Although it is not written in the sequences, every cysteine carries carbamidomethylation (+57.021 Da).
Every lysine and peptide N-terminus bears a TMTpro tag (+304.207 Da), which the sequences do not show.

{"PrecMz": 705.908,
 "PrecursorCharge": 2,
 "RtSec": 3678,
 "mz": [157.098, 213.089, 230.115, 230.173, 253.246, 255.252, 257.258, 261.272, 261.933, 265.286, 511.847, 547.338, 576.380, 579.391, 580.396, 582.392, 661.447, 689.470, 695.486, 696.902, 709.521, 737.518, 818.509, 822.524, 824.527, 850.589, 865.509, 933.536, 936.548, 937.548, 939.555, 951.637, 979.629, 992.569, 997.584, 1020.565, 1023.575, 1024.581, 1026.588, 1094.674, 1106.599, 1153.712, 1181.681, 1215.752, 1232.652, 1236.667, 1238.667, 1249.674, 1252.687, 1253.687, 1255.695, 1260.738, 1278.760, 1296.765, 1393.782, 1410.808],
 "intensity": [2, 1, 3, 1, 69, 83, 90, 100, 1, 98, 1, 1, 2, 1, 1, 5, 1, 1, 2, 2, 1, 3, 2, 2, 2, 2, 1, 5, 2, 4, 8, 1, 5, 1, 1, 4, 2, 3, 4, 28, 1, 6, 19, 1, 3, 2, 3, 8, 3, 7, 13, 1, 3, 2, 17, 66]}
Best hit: KLEDSPN
Match confidence: 55%
Other possibilities: none of these (confidence 45%)
Neutral mass: 1409.801 Da
What each peak is: 213.089 is y2-NH3, 230.115 is y2, 696.902 is precursor-H2O 2+, 709.521 is a1, 737.518 is b1, 850.589 is b2, 951.637 is a3, 979.629 is b3, 1094.674 is b4, 1153.712 is a5, 1181.681 is b5, 1260.738 is b6-H2O, 1278.760 is b6, 1410.808 is precursor

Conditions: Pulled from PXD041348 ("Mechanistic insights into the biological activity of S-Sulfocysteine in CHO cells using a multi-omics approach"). Source organism: Cricetulus griseus. Experimental condition: run type: fraction series; strain: CHO-K1 GS; material: cells; extract: tryptic peptides, high pH reversed-phase fraction; fraction: fraction 2. Protease: trypsin. The spectra were recorded on timsTOF Pro.